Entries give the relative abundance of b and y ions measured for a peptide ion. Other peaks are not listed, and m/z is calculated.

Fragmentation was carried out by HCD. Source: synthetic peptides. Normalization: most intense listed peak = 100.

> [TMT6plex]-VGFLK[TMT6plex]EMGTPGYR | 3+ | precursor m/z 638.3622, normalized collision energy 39
175.119 100 y(1); 329.239 61 b(1);
338.182 5 y(2); 386.260 26 b(2);
395.204 4 y(3); 492.257 47 y(4);
502.339 29 b(5)²⁺; 533.328 29 b(3);
566.860 50 b(6)²⁺; 593.304 6 y(5);
632.380 34 b(7)²⁺; 634.337 17 y(9)²⁺;
646.413 15 b(4); 650.326 20 y(6);
660.891 40 b(8)²⁺; 690.879 11 y(10)²⁺;
711.415 46 b(9)²⁺; 764.413 7 y(11)²⁺;
781.366 27 y(7); 788.452 28 b(11)²⁺;
792.924 49 y(12)²⁺; 869.984 25 b(12)²⁺;
910.409 13 y(8); 1267.667 5 y(9);
1527.819 5 y(11); 1584.841 3 y(12)

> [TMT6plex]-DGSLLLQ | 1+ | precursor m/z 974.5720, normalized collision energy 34
147.076 5 y(1); 260.160 4 y(2);
345.197 100 b(1); 402.219 8 b(2);
489.251 34 b(3); 602.335 62 b(4);
715.419 66 b(5); 828.503 26 b(6)

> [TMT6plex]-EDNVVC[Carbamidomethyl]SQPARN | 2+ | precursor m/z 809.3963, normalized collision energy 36
133.061 5 y(1); 359.213 42 b(1);
457.252 39 y(4); 474.240 100 b(2);
585.310 10 y(5); 588.283 49 b(3);
672.342 16 y(6); 687.351 71 b(4);
743.370 44 b(11)²⁺; 786.419 73 b(5);
832.373 28 y(7); 931.441 28 y(8);
946.450 15 b(6); 1030.510 22 y(9);
1033.482 14 b(7); 1144.553 52 y(10);
1161.541 32 b(8); 1259.580 23 y(11)

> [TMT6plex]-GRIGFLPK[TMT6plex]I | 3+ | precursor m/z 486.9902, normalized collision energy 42
132.102 5 y(1); 222.150 15 b(2)²⁺;
287.192 4 b(1); 293.710 11 y(3)²⁺;
307.203 7 b(4)²⁺; 380.737 15 b(5)²⁺;
423.786 25 y(5)²⁺; 437.279 12 b(6)²⁺;
443.293 6 b(2); 485.805 11 b(7)²⁺;
489.360 39 y(2); 586.413 100 y(3);
613.398 5 b(4); 699.497 9 y(4);
760.467 17 b(5); 846.565 14 y(5);
873.551 12 b(6); 903.586 6 y(6)

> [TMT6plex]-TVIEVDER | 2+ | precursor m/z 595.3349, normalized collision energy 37
175.119 24 y(1); 304.162 100 y(2);
331.218 13 b(1); 419.188 1 y(3);
430.286 16 b(2); 518.257 4 y(4);
543.370 13 b(3); 647.299 2 y(5);
672.413 24 b(4); 760.384 4 y(6);
771.481 6 b(5); 859.452 4 y(7);
886.508 40 b(6); 1015.551 4 b(7)

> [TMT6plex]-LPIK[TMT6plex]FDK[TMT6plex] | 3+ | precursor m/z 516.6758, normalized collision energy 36
343.254 38 b(1); 376.276 19 y(1);
440.307 1 b(2); 455.828 4 b(4)²⁺;
491.303 4 y(2); 498.318 12 y(4)²⁺;
529.362 2 b(5)²⁺; 553.391 2 b(3);
554.860 3 y(5)²⁺; 586.876 15 b(6)²⁺;
603.387 100 y(6)²⁺; 638.371 7 y(3);
995.629 1 y(4)

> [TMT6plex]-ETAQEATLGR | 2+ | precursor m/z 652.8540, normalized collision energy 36
175.119 67 y(1); 232.140 14 y(2);
345.224 13 y(3); 359.213 66 b(1);
446.272 11 y(4); 460.260 36 b(2);
517.309 78 y(5); 531.298 48 b(3);
646.352 21 y(6); 659.356 85 b(4);
774.410 23 y(7); 788.399 100 b(5);
845.448 39 y(8); 859.436 63 b(6);
946.495 91 y(9); 960.484 59 b(7);
1073.568 10 b(8); 1130.589 36 b(9)

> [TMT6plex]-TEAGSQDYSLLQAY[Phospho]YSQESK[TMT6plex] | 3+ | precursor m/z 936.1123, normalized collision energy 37
331.218 10 b(1); 376.276 62 y(1);
460.260 22 b(2); 463.308 82 y(2);
531.298 21 b(3); 588.319 28 b(4);
592.350 47 y(3); 675.351 29 b(5);
720.409 32 y(4); 803.410 34 b(6);
807.441 70 y(5); 918.437 100 b(7);
970.504 48 y(6); 1081.500 30 b(8);
1168.532 43 b(9); 1213.534 22 y(7);
1281.616 28 b(10); 1284.571 24 y(8);
1394.700 18 b(11)

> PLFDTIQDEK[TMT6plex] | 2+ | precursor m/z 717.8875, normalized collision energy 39
211.144 24 b(2); 358.213 3 b(3);
376.276 100 y(1); 473.239 7 b(4);
505.318 21 y(2); 574.287 3 b(5);
620.345 14 y(3); 748.404 17 y(4);
861.488 6 y(5); 962.536 4 y(6);
1077.562 4 y(7); 1224.631 2 y(8);
1337.715 1 y(9)

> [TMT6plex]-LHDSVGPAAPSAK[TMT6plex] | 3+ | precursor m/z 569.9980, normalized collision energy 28
298.174 1 b(3)²⁺; 316.202 44 y(4)²⁺;
341.690 7 b(4)²⁺; 351.721 6 y(5)²⁺;
376.276 11 y(1); 391.224 3 b(5)²⁺;
419.735 22 b(6)²⁺; 435.766 7 y(7)²⁺;
447.313 8 y(2); 464.277 3 y(8)²⁺;
468.261 17 b(7)²⁺; 480.313 2 b(2);
503.780 75 b(8)²⁺; 534.345 15 y(3);
539.298 34 b(9)²⁺; 595.340 4 b(3);
631.398 100 y(4); 682.372 5 b(4);
683.370 1 y(12)²⁺; 702.435 10 y(5);
773.472 3 y(6); 781.441 15 b(5);
838.462 17 b(6); 870.525 2 y(7);
927.546 1 y(8); 1006.552 5 b(8);
1077.589 14 b(9)

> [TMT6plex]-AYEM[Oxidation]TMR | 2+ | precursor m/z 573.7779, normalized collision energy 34
175.119 100 y(1); 301.207 34 b(1);
306.159 24 y(2); 407.207 14 y(3);
464.271 21 b(2); 554.242 8 y(4);
593.313 60 b(3); 740.349 17 b(4);
841.396 32 b(5); 846.348 7 y(6);
972.437 10 b(6)